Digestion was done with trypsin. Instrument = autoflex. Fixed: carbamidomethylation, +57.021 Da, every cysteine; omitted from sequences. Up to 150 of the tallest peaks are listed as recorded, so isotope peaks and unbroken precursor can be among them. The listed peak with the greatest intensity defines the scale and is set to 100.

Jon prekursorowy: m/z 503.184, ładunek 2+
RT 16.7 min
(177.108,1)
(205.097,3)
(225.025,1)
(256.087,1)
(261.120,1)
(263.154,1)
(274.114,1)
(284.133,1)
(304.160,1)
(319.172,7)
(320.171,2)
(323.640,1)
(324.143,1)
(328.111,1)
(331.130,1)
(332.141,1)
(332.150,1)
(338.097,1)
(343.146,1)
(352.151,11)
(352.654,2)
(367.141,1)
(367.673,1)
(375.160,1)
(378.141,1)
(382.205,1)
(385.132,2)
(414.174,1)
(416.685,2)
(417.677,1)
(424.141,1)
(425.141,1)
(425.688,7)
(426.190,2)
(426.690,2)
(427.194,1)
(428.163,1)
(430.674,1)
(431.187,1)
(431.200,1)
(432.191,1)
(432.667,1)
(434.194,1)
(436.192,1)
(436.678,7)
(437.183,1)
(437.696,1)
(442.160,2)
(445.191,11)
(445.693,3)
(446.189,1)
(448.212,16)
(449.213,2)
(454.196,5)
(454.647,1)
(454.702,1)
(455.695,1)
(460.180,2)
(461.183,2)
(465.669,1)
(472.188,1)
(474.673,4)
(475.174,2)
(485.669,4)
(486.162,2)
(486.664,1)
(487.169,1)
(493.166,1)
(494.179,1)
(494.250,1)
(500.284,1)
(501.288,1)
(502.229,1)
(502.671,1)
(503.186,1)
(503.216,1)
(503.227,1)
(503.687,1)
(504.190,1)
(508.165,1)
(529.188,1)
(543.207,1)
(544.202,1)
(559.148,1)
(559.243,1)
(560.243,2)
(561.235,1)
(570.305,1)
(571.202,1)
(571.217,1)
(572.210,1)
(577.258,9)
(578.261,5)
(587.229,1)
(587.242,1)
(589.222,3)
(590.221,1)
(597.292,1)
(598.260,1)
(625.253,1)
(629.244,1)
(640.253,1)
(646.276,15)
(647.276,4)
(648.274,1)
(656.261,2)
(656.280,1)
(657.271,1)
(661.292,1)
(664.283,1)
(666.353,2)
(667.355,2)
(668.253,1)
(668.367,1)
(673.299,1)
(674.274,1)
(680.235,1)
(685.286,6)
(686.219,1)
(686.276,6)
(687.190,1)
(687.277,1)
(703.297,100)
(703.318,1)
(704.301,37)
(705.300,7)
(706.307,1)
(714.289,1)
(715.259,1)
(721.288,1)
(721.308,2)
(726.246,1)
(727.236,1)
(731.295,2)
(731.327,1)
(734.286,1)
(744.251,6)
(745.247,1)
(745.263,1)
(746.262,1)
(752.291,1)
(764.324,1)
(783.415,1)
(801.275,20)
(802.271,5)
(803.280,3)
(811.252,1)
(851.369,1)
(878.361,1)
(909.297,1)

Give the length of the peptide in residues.
9 residues.

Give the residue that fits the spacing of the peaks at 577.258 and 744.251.
The peaks are 166.993 apart, matching serine (S) with phosphorylation with residue mass 166.998.

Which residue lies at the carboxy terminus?
It is arginine (R).

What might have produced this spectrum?
GFGS(ph)EEGSR
Confidence: secure, 99%

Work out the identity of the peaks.
m/z 205.10: b2
m/z 225.03: int GS(ph)
m/z 319.17: y3
m/z 323.64: y6-H3PO4^2
m/z 324.14: y6-H3PO4^2 iso1
m/z 352.15: y7-H3PO4^2
m/z 352.65: y7-H3PO4^2 iso1
m/z 425.69: y8-H3PO4^2
m/z 426.19: y8-H3PO4^2 iso1
m/z 426.69: y8-H3PO4^2 iso2
m/z 427.19: y8-H3PO4^2 iso3
m/z 431.19: y4-NH3
m/z 432.19: y4-NH3 iso1
m/z 448.21: y4
m/z 449.21: y4 iso1
m/z 454.20: parent-H3PO4^2
m/z 454.70: parent-H3PO4^2 iso1
m/z 460.18: b5-H3PO4
m/z 465.67: y8-H2O^2
m/z 474.67: y8^2
m/z 475.17: y8^2 iso1
m/z 494.18: parent-H2O^2
m/z 503.19: parent^2
m/z 503.69: parent^2 iso1
m/z 559.24: y5-H2O
m/z 577.26: y5
m/z 578.26: y5 iso1
m/z 589.22: b6-H3PO4
m/z 590.22: b6-H3PO4 iso1
m/z 646.28: y6-H3PO4
m/z 647.28: y6-H3PO4 iso1
m/z 648.27: y6-H3PO4 iso2
m/z 687.19: b6
m/z 703.30: y7-H3PO4
m/z 704.30: y7-H3PO4 iso1
m/z 705.30: y7-H3PO4 iso2
m/z 706.31: y7-H3PO4 iso3
m/z 726.25: y6-H2O
m/z 727.24: y6-NH3
m/z 744.25: y6
m/z 801.28: y7
m/z 802.27: y7 iso1
m/z 803.28: y7 iso2

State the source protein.
RNA-binding protein 8A (RBM8A, Q9Y5S9), residues 39 to 47.

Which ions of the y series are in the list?
y3, y4, y5, y6, y7 and y8.

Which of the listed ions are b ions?
b2 and b6.